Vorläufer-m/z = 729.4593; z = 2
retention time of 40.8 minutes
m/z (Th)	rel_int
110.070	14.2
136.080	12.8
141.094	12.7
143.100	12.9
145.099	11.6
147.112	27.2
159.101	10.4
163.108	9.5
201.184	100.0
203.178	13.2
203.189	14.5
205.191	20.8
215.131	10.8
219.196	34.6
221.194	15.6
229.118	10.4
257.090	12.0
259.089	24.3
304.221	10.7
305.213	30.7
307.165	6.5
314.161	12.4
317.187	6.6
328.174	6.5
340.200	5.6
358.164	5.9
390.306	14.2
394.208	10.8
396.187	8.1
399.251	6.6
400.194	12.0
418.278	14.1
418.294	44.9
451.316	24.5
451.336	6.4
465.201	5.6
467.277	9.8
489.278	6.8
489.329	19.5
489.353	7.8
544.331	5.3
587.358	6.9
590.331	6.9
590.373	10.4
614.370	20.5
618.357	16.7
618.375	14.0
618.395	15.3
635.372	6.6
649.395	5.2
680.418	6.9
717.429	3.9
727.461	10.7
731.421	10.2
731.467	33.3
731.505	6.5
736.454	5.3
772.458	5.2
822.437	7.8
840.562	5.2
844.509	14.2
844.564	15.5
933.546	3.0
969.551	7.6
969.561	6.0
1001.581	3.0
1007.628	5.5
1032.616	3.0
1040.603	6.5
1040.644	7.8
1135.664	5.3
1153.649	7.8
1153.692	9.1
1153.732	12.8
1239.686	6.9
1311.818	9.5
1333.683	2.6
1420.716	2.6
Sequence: [iTRAQ8plex]-IAELIYK[iTRAQ8plex] - 0.95
PTMs: an iTRAQ 8-plex tag on the N-terminus and an iTRAQ 8-plex tag on K7; Chemical formula: C55[13C]14H116N14[15N]2O17; Intensity explained: 24%; Bonds covered: 6 of 6; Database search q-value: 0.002; Taxon: Rattus norvegicus; Residues whose order the peaks leave open: none
Ions assigned:
305.213  tag ion
390.306  a(1)+
418.294  b(1)+
451.316  y(1)+
489.329  b(2)+
590.373  a(3)+
614.370  y(2)+
618.375  b(3)+
727.461  y(3)+
731.467  b(4)+
840.562  y(4)+
1040.644  y(6)+

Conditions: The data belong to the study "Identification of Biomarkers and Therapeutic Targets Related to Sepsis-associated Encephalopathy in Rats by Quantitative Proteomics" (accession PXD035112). Derived from Rattus norvegicus. Whole brains (3 pooled per tube) lysed in SDS buffer, reduced, alkylated, trypsin digested, iTRAQ 8-plex labelled, high-pH reversed-phase fractionated into 12 fractions, nano-LC C18 with data-dependent acquisition on a TripleTOF 5600. Sample conditions: strain: Sprague-Dawley; material: whole brain tissue; time: 24 h after surgery; mixed groups: cecal ligation and puncture sepsis and sham surgery. The protease here was trypsin. These spectra were measured on TripleTOF 5600.